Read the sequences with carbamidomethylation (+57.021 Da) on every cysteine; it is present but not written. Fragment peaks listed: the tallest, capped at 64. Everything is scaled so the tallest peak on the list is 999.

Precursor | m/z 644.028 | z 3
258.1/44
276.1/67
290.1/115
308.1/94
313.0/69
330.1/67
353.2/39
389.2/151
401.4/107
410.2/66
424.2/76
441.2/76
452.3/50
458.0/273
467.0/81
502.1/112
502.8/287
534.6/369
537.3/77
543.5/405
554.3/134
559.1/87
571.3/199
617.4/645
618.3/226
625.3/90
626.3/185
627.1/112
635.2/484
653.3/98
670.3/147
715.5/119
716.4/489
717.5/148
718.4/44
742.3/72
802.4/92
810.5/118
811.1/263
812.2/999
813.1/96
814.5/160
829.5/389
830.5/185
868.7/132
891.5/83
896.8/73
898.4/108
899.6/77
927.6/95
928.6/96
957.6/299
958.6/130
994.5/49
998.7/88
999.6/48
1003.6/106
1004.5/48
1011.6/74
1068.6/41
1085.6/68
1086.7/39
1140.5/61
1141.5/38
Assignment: HGLPPSETIAIVEHINAK(+4) (confidence 0.99)
Mods: a SILAC label on K18
Elemental formula: C86H136[2H]4N24O26
Monoisotopic mass: 1929.0622 Da
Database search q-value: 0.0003
Protein's organism: Homo sapiens
Neutral mass: 1929.062 Da
Order not shown by the fragments: H1-G2, P4-T8, E13-K18
Fragment assignments: 308.1 = b(3), 410.2 = b(8)²⁺, 458.0 = b(9)-H2O²⁺, 467.0 = b(9)²⁺, 502.8 = b(10)²⁺, 559.1 = b(11)²⁺, 571.3 = b(6)-H2O, 715.5 = y(6), 812.2 = y(15)²⁺, 814.5 = y(7), 868.7 = y(16)²⁺, 927.6 = y(8), 998.7 = y(9), 999.6 = y(9) 13C, 1003.6 = b(10), 1004.5 = b(10) 13C

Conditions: The sample analysed here came from Homo sapiens. Sample details: strain: Flp-In T-REx 293; material: cells; time: 3 h induction. Enzymatic digestion was performed using trypsin. The mass spectrometer used for acquisition was LTQ Orbitrap Elite. Fragment tolerance: 0.5 m/z.